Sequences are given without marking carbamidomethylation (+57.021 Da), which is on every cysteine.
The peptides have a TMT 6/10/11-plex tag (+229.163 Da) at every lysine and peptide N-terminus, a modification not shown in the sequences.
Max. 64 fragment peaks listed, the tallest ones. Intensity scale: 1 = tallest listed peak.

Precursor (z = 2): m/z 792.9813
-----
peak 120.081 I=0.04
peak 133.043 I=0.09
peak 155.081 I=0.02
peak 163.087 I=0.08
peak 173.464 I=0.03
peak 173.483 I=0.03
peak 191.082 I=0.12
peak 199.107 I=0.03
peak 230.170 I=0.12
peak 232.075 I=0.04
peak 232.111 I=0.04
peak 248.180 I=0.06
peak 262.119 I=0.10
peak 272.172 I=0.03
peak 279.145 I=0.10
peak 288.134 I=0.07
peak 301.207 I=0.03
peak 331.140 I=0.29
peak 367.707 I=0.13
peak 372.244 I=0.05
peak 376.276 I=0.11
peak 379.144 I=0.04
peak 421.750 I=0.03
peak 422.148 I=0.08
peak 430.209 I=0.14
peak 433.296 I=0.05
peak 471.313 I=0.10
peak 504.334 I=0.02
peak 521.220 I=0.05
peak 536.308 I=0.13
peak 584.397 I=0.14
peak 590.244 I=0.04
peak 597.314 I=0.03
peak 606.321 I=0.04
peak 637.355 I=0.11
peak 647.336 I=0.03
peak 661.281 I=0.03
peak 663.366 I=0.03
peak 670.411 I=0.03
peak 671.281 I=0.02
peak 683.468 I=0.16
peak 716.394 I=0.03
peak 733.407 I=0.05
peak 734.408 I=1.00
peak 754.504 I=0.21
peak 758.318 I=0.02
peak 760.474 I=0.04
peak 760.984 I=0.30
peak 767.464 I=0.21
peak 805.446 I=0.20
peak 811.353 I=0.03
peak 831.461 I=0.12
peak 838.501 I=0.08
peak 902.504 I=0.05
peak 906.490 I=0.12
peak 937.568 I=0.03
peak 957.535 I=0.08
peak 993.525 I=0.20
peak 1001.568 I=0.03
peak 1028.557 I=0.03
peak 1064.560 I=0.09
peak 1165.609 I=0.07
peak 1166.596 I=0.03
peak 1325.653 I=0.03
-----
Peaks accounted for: 376.276 = y1 +K, 433.296 = y2 +G, 637.355 = y4 +GM[Oxidation], 734.408 = y5 +P, 831.461 = y6 +P, 902.504 = y7 +A, 1001.568 = y8 +V, 301.207 = b1 +A, 372.244 = b2 +A, 471.313 = b3 +V, 584.397 = b4 +L, 683.468 = b5 +V, 754.504 = b6 +A, 670.411 = y5-CH4SO, 767.464 = y6-CH4SO, 838.501 = y7-CH4SO, 937.568 = y8-CH4SO, 760.984 = parent-CH4SO++, 230.170 = tag ion
Peptide call: AAVLVAPPGM[Oxidation]GK
Assignment confidence: 99%
Molecular formula: C66[13C]8H127N15[15N]2O18S; Monoisotopic mass: 1583.9475 Da; Share of listed intensity explained: 49%; Backbone bonds with an ion: 10 of 11; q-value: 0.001; From protein: AAA+ ATPase domain-containing protein (CHLRE_17g747247v5, A0A2K3CS49); Position in protein: 606-617; Observed mass: 1583.948 Da

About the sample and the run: The sample was obtained from Chlamydomonas reinhardtii. The sample: material: extracellular vesicles from culture medium. The enzyme used for digestion was trypsin. Instrument = Orbitrap Fusion; fragmentation = HCD.